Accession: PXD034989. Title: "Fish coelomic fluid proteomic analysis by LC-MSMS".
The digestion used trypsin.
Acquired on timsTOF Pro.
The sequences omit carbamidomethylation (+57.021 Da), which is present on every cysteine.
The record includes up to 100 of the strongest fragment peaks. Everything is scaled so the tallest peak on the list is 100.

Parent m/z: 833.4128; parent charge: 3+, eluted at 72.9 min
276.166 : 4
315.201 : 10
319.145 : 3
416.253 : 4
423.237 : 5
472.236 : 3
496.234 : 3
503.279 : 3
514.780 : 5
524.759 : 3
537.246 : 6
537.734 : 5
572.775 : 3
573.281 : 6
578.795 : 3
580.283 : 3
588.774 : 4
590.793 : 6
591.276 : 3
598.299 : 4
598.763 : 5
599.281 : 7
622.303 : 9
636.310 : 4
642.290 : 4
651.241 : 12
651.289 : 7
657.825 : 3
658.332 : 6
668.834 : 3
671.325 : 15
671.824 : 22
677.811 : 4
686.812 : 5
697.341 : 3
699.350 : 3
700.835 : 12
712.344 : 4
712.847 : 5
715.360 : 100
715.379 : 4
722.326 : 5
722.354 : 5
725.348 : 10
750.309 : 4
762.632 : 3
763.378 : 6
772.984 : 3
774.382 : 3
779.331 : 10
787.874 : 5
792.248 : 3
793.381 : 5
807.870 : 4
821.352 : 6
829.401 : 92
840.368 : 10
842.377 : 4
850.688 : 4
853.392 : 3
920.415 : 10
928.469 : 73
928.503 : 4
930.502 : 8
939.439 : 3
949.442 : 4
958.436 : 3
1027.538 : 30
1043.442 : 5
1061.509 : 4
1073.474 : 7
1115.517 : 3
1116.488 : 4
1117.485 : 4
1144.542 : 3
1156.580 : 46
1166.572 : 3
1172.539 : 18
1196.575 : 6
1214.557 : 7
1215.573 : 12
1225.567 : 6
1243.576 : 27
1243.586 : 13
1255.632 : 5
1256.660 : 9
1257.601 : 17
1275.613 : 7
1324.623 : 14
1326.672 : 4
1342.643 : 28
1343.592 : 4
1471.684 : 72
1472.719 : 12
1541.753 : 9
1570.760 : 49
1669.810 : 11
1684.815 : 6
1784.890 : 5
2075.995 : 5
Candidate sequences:
  FFKPGM[Oxidation]SFDVAVEVVNPDSTPAK, high, 99%
Chemical formula: C114H172N26O35S
Calculated mass: 2497.2199 Da
Protein match: Complement C3-like (LOC116042833, A0A8C9WYS2)
Residues: 367-389
Order taken from the database: F1-K3, P4-F8, P17-D18, P21-K23
Fragment annotation:
m/z 315.201: y3
m/z 416.253: y4
m/z 423.237: b3
m/z 503.279: y5
m/z 537.246: b9²⁺
m/z 578.795: y11²⁺
m/z 651.241: internal PGM[Oxidation]SFD
m/z 671.824: b12²⁺
m/z 697.341: y7-H2O
m/z 715.360: y7
m/z 829.401: y8
m/z 928.469: y9
m/z 958.436: b8
m/z 1027.538: y10
m/z 1073.474: b9
m/z 1144.542: a10
m/z 1156.580: y11
m/z 1172.539: b10
m/z 1215.573: a11
m/z 1225.567: b11-H2O
m/z 1243.586: b11
m/z 1255.632: y12
m/z 1324.623: b12-H2O
m/z 1326.672: y13
m/z 1342.643: b12
m/z 1471.684: b13
m/z 1570.760: b14
m/z 1669.810: b15
m/z 2075.995: y20